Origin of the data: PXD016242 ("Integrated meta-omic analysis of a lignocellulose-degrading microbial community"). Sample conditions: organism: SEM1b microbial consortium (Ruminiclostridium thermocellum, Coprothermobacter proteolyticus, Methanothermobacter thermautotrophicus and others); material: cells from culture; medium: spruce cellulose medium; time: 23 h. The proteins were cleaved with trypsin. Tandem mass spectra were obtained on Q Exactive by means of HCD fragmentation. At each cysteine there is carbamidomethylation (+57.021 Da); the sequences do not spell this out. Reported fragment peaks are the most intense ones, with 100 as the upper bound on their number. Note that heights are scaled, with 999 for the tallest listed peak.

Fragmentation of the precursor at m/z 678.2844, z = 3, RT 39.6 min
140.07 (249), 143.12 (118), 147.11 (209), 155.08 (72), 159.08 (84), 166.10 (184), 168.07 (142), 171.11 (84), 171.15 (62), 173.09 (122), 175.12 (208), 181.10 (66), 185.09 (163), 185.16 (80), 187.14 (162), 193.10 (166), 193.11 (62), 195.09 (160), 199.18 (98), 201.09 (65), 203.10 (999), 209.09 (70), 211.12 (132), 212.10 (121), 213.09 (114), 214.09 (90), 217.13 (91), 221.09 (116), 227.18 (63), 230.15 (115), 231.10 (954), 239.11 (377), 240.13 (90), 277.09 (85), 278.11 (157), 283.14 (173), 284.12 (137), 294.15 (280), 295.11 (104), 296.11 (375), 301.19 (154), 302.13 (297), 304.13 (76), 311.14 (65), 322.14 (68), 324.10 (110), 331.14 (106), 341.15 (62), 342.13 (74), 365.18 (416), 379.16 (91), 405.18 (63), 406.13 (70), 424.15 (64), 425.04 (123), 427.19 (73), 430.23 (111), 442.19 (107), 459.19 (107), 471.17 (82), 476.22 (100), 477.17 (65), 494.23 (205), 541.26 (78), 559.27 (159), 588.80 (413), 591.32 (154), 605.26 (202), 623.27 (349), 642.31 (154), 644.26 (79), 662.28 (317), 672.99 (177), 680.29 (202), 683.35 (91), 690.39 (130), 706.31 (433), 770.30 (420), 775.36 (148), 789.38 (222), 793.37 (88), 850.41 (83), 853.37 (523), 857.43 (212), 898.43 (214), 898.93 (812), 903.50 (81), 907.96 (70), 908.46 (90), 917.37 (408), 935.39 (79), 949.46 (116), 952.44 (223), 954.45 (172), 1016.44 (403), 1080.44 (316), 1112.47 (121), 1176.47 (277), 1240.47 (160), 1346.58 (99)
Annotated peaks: 147.11 [y1], 294.15 [y2], 365.18 [y3], 494.23 [y4], 770.30 [y6], 917.37 [y7], 459.19 [y7^2], 1080.44 [y8], 1240.47 [y9], 231.10 [b2], 302.13 [b3], 623.27 [b6], 680.29 [b7], 793.37 [b8], 230.15 [y2-CH4SO], 301.19 [y3-CH4SO], 430.23 [y4-CH4SO], 476.22 [y4-H2O], 559.27 [y5-CH4SO], 706.31 [y6-CH4SO], 853.37 [y7-CH4SO], 427.19 [y7-CH4SO^2], 1016.44 [y8-CH4SO], 1176.47 [y9-CH4SO], 1346.58 [y11-CH4SO], 213.09 [b2-H2O], 284.12 [b3-H2O], 442.19 [b5-H2O], 605.26 [b6-H2O], 662.28 [b7-H2O], 775.36 [b8-H2O], 935.39 [b9-H2O], 203.10 [a2], 278.11 [GYG internal], 304.13 [TGY-H2O internal], 322.14 [TGY internal], 331.14 [GLC internal], 379.16 [TGYG internal], 406.13 [M[+15.9949]EE internal], 424.15 [FM[+15.9949]E internal], 471.17 [CYF internal], 477.17 [M[+15.9949]EEA internal]
Possible peptides:
1. TEATGYGLCYFM[+15.9949]EEAM[+15.9949]K (0.99)
Elemental formula: C87H129N19O31S3 | Theoretical neutral mass: 2031.8264 Da | Error: +2.4 ppm | Intensity explained: 54% | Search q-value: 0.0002 | From protein: Glutamate dehydrogenase (Cthe_0374, A3DCD3) | Protein's organism: Acetivibrio thermocellus